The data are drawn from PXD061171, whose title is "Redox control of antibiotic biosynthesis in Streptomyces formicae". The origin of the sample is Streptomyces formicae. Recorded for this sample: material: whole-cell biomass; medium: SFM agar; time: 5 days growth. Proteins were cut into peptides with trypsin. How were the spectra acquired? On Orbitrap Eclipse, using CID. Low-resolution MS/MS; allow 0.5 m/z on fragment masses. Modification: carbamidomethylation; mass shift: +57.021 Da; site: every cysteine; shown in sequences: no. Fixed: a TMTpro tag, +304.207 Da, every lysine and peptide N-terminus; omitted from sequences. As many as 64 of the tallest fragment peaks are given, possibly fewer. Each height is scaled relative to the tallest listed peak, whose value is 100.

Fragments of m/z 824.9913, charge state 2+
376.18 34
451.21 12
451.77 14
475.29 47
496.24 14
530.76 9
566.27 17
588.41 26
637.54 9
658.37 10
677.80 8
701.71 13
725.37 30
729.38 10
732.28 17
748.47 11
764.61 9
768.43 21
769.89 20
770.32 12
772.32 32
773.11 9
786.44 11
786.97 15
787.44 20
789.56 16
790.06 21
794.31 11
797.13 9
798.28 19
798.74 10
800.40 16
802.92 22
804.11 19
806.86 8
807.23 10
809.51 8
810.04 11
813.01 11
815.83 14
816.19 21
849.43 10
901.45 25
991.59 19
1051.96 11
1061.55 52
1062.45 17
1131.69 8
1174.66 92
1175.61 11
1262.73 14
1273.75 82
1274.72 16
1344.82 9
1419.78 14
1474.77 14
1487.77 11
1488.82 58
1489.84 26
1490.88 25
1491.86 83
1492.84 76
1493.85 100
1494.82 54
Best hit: AVLCTAASALLVR, 0.99
Mods: only the fixed ones | Molecular formula: C66[13C]7H130N18[15N]2O20S | Matched intensity: 37% | Bond coverage: 9 of 12 | From protein: Putative integral-membrane protein (KY5_3113, A0A291Q8U0) | Residues: 170-182 | Observed mass: 1647.968 Da | Residues whose order the peaks leave open: S8-L10, L11-V12
Fragment matches:
1174.66  y11+
1273.75  y12+
1061.55  y10+
475.29  b2+
376.18  b1+
588.41  b3+
901.45  y9+
816.19  precursor-H2O++
991.59  b7+
1062.45  y10+ isotope
1274.72  y12+ isotope
800.40  y8+
1262.73  b10+
1474.77  b12+
748.47  b4+
1175.61  y11+ isotope
849.43  b5+
729.38  y7+
658.37  y6+
637.54  y12++
1131.69  b9-H2O+